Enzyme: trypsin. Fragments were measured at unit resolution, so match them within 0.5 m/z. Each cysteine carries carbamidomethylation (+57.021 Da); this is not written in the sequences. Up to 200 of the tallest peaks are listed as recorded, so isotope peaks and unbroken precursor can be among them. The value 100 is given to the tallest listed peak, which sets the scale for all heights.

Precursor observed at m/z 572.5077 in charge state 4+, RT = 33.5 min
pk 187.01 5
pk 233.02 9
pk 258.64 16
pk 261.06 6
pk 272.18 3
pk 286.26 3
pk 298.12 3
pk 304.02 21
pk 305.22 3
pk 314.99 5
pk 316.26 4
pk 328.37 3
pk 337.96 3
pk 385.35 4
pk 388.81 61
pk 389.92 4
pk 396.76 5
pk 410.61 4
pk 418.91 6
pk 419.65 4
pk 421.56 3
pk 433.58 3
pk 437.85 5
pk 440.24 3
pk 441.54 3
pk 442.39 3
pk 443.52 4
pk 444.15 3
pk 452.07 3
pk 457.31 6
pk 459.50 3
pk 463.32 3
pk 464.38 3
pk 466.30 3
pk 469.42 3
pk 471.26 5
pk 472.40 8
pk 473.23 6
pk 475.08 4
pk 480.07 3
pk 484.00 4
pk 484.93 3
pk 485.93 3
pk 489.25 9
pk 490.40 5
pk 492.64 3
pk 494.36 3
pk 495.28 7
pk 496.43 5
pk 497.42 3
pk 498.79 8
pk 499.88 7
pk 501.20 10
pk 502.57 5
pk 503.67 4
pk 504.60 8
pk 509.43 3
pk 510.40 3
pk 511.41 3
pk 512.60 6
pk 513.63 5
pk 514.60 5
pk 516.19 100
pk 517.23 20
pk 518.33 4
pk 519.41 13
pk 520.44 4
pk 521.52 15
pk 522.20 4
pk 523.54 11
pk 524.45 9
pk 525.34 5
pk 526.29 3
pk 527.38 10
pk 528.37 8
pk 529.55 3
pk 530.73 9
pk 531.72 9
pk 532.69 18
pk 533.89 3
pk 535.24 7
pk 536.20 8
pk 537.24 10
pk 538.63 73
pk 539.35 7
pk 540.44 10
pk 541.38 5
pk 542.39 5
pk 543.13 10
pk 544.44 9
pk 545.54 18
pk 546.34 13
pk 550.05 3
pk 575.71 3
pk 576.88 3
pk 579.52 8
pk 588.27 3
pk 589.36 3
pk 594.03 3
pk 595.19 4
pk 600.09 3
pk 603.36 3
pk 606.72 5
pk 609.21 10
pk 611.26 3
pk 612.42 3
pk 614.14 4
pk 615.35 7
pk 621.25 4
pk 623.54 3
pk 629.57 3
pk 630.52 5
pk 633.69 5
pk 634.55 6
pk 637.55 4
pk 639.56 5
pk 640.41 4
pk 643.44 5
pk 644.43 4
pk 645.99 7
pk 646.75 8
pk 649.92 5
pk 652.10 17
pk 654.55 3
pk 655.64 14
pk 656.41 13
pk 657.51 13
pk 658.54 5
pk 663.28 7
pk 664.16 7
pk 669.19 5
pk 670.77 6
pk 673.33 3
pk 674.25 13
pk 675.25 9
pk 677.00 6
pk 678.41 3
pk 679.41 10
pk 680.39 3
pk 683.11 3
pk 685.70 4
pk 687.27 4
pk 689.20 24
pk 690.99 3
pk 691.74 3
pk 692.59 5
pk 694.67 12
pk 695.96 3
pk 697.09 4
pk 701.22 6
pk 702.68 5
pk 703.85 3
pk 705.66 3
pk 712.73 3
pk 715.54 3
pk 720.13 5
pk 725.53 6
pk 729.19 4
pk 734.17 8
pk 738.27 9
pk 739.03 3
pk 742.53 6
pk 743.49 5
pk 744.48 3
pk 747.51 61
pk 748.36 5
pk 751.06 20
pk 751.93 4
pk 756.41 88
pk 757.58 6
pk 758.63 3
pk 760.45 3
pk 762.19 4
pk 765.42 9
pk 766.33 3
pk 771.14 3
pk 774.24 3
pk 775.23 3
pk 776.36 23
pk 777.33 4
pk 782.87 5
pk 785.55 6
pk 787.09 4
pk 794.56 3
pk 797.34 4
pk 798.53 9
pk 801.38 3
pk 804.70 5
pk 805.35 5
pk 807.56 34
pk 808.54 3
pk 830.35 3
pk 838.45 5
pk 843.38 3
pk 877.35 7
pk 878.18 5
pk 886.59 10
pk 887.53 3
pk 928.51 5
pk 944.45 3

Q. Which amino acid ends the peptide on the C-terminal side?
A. R (arginine).

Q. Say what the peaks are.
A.
* 304.02 = y2
* 516.19 = y4
* 258.64 = y4++
* 679.41 = y5
* 776.36 = y6
* 388.81 = y6++
* 807.56 = y13++
* 538.63 = y13+++
* 444.15 = b4
* 674.25 = b6
* 756.41 = b13++
* 886.59 = b15++
* 798.53 = y13-H2O++
* 747.51 = b13-H2O++
* 680.39 = y5 isotope
* 777.33 = y6 isotope

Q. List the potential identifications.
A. DAEQTEPEQREPTPYPDER, near certain

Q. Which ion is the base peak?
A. m/z 516.19 is y4: the last 4 residues (PDER), charge 1+.

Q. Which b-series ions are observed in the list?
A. b4, b6, b13 and b15.

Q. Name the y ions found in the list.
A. y2, y4, y5, y6 and y13.